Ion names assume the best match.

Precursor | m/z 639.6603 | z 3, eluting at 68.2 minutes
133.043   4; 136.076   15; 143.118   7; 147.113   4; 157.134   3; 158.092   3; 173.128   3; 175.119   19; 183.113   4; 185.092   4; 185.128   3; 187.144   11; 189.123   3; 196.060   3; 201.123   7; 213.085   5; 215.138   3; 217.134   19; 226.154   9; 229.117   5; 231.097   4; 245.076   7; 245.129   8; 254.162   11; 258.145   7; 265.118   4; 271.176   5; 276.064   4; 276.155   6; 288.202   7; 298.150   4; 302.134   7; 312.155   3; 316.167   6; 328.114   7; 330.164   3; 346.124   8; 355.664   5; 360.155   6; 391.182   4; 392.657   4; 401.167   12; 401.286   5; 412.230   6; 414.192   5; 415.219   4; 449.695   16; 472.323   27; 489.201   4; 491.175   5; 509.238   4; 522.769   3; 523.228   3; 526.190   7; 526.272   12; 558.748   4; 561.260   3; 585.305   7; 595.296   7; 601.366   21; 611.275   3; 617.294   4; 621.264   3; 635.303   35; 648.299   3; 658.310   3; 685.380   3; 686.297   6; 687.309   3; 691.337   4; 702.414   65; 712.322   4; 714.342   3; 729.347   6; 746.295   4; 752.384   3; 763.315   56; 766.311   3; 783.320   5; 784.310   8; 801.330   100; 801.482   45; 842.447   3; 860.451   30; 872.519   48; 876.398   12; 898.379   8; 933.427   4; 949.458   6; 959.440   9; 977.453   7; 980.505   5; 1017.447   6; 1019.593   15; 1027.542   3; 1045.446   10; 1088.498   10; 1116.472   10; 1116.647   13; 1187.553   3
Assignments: 801.33 is b7 | 702.41 is y6 | 872.52 is y8 | 801.48 is y7 | 472.32 is y4 | 601.37 is y5 | 175.12 is y1 | 217.13 is int PF-CO | 449.70 is b8²⁺ | 1019.59 is y9 | 1116.65 is y10 | 526.27 is b5 | 401.17 is b7²⁺ | 254.16 is b2 | 1045.45 is b9 | 784.31 is b7-NH3 | 898.38 is b8 | 245.13 is int PF | 288.20 is y2 | 201.12 is int VT | 302.13 is int TEA | 686.30 is b6 | 360.16 is int DPF | 316.17 is int PFA | 412.23 is b4 | 783.32 is b7-H2O | 271.18 is y2-NH3 | 213.09 is int DP | 401.29 is y3 | 185.09 is int PS | 415.22 is int TEAL | 558.75 is b10²⁺ | 276.06 is int C(cam)D | 392.66 is b7-NH3²⁺ | 183.11 is int VT-H2O | 133.04 is Imm-C(cam) | 231.10 is int TE | 523.23 is b9²⁺ | 173.13 is int VT-CO | 330.16 is int VTE | 685.38 is y6-NH3 | 157.13 is int AL-CO | 658.31 is a6 | 312.16 is int VTE-H2O | 185.13 is int AL | 158.09 is y1-NH3
Suggested sequence: RPSANC(cam)DPFAVTEALIR (99%)
Modifications: carbamidomethylation on C6
Calculated mass: 1915.9574 Da
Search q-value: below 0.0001
Neutral mass: 1915.959 Da
Order not fixed by the main ion series: R1-P2, S3-A4
Probable second peptide in the scan: RPC(cam)FSDLTLDETYVPKPFDEK, 4+, precursor 640.06. Ions: 147.11 is y1 | 276.16 is y2 | 391.18 is y3 | 414.19 is b3 | 561.26 is b4 | 635.30 is y5 | 763.32 is b6 | 860.45 is y7 | 876.40 is b7 | 977.45 is b8

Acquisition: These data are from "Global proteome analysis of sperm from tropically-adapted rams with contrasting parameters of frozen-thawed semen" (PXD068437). The biological material was derived from Ovis aries. Conditions of this sample: strain: hair sheep. Digestion was done with trypsin. For these measurements the instrument was Q Exactive Plus.